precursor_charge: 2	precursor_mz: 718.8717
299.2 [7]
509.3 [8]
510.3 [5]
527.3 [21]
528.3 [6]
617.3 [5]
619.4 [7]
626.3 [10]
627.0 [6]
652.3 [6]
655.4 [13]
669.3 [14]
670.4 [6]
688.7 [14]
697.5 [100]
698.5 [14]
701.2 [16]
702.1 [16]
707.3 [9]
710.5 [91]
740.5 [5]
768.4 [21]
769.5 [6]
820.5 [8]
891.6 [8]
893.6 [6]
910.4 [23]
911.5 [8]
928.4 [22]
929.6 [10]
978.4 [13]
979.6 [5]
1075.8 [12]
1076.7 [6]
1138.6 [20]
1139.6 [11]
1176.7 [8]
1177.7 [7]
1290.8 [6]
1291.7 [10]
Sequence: [+43.0058]-LRVDQIC[+57.0215]FTNK
Match probability: 0.75
Peak identities: 527.3 b4; 528.3 b4+i; 652.3 y5-NH3; 655.4 b5; 669.3 y5; 670.4 y5+i; 740.5 a6; 768.4 b6; 769.5 b6+i; 893.6 y7-NH3; 910.4 y7; 928.4 b7; 929.6 b7+i; 1176.7 b9; 1177.7 b9+i; 1290.8 b10

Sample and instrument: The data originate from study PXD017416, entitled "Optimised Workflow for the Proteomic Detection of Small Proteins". Material from Bacillus subtilis subsp. subtilis str. 168 was analysed. The sample: strain: 168 trp+; material: cells; extract: Lys-C digest; method: LTQ Orbitrap Elite, CID. Note that fragmentation was by CID. Low-resolution MS/MS; allow 0.5 m/z on fragment masses.